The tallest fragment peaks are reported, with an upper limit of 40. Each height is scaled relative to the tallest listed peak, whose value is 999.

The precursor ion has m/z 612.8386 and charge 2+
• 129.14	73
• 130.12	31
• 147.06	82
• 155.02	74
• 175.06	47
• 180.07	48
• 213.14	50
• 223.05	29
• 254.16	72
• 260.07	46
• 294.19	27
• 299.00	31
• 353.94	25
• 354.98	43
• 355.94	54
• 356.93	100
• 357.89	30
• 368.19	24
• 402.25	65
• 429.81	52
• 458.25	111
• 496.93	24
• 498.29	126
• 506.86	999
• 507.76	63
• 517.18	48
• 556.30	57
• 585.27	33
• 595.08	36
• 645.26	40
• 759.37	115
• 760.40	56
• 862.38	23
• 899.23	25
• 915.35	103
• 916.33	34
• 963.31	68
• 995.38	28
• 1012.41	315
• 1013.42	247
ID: [Acetyl]-AVPGVNKDNIR
Confidence in the match: very high
Formula: C52H89N17O17; Error: +0.3 ppm; Matched intensity: 67%; From protein: Protein SREK1IP1 (srek1ip1.S, A0A8J0U5K1); Residues: 2-12; Species: Xenopus laevis
Matched peaks: y1 175.06; b2 213.14; y3 402.25; y7²⁺ 429.81; y8²⁺ 458.25; y9²⁺ 506.86; y4 517.18; y10²⁺ 556.30; y5 645.26; y6 759.37; y6 isotope 760.40; y8 915.35; y8 isotope 916.33; y9-NH3 995.38; y9 1012.41; y9 isotope 1013.42

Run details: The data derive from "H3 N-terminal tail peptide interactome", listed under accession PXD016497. Sample organism: Xenopus laevis. The sample: material: egg extract; extract: biotinylated H3.3 N-terminal tail peptide pull-down, streptavidin beads. Proteolysis was carried out with trypsin. Fragmentation was carried out by HCD, with Orbitrap Fusion as the instrument. Fragment tolerance: 0.5 m/z.